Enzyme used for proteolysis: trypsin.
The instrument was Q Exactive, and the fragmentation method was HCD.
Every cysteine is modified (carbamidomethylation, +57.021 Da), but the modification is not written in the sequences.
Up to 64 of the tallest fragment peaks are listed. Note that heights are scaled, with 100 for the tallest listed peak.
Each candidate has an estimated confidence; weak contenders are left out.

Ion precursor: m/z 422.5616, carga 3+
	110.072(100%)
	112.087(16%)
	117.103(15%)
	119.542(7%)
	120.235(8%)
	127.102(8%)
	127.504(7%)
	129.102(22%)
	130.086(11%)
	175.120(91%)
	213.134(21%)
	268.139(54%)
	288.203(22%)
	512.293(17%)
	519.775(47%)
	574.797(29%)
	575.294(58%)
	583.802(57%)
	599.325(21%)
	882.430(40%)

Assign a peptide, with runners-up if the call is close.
{"VQRPGESSHLR": "99%"}

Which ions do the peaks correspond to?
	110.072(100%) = H immonium
	112.087(16%) = R-NH3 immonium
	117.103(15%) = none
	119.542(7%) = none
	120.235(8%) = none
	127.102(8%) = none
	127.504(7%) = none
	129.102(22%) = none
	130.086(11%) = none
	175.120(91%) = y1
	213.134(21%) = y3²⁺
	268.139(54%) = none
	288.203(22%) = y2
	512.293(17%) = y4
	519.775(47%) = y9²⁺
	574.797(29%) = y10-H2O²⁺
	575.294(58%) = y10-NH3²⁺
	583.802(57%) = y10²⁺
	599.325(21%) = y5
	882.430(40%) = none

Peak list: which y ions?
y1, y2, y3, y4, y5, y9 and y10.

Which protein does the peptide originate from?
Myotubularin-related protein 5 (SBF1, O95248), residues 490 to 500.

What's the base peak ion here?
The peak at m/z 110.072 is the ion H immonium, which here means the immonium ion of histidine.